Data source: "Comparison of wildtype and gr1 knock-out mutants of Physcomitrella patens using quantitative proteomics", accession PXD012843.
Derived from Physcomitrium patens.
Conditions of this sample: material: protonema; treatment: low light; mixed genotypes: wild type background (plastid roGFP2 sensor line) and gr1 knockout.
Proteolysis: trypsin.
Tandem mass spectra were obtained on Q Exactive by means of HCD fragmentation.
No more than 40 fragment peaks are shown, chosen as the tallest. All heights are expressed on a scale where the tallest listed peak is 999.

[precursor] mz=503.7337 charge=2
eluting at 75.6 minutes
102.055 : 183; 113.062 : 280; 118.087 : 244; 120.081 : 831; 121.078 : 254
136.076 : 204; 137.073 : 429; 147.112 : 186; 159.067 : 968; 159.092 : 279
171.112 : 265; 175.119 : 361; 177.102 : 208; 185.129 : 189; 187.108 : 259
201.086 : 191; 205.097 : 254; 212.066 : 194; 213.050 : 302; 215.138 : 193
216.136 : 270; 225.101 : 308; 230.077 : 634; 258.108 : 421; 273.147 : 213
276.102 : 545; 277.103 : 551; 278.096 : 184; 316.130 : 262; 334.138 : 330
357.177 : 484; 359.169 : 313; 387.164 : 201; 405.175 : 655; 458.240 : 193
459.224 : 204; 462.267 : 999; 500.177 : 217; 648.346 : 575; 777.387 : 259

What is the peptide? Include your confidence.
DNEWSTVR
ID confidence: fairly confident

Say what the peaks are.
462.27 = y4, 230.08 = b2, 648.35 = y5, 175.12 = y1, 213.05 = b2-NH3, 159.09 = Imm-W, 777.39 = y6, 212.07 = b2-H2O, 102.06 = Imm-E

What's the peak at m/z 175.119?
m/z 175.119 = y1; the last residue (R), charge 1+.

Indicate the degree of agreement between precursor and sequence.
theoretical_mz=503.7331; error=+1.3 ppm.